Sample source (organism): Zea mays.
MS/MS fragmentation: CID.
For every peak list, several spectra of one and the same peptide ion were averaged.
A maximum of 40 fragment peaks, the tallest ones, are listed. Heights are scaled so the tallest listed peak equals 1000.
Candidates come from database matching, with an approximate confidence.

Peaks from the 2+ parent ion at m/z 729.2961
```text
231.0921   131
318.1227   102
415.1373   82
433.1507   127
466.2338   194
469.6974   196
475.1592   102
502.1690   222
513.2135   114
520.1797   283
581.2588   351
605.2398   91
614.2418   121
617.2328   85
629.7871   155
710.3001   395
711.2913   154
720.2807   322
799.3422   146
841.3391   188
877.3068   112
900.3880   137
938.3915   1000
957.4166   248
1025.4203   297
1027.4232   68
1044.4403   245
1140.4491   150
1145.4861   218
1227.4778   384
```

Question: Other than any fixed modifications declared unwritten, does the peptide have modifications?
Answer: Yes. Modification entry: deamidation on N9.

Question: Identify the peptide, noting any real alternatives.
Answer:
1. TESDSPMEN(+0.98)GYAR | confident, 99%

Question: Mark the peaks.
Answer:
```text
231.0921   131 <b2>
318.1227   102 <b3>
415.1373   82 <b4-H2O>
433.1507   127 <b4>
466.2338   194 <y4>
469.6974   196 <y8++>
475.1592   102 <?>
502.1690   222 <b5-H2O>
513.2135   114 <y9++>
520.1797   283 <b5>
581.2588   351 <y5>
605.2398   91 <y11-H2O++>
614.2418   121 <y11++>
617.2328   85 <b6>
629.7871   155 <?>
710.3001   395 <y6>
711.2913   154 <y6 M+1>
720.2807   322 <precursor-H2O++>
799.3422   146 <?>
841.3391   188 <y7>
877.3068   112 <b8>
900.3880   137 <?>
938.3915   1000 <y8>
957.4166   248 <?>
1025.4203   297 <y9>
1027.4232   68 <?>
1044.4403   245 <?>
1140.4491   150 <y10>
1145.4861   218 <?>
1227.4778   384 <y11>
```

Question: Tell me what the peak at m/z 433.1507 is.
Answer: m/z 433.1507, ion b4, the first 4 residues (TESD), charge 1+.

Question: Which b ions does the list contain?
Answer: b2, b3, b4, b5, b6 and b8.

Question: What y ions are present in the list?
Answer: y4, y5, y6, y7, y8, y9, y10 and y11.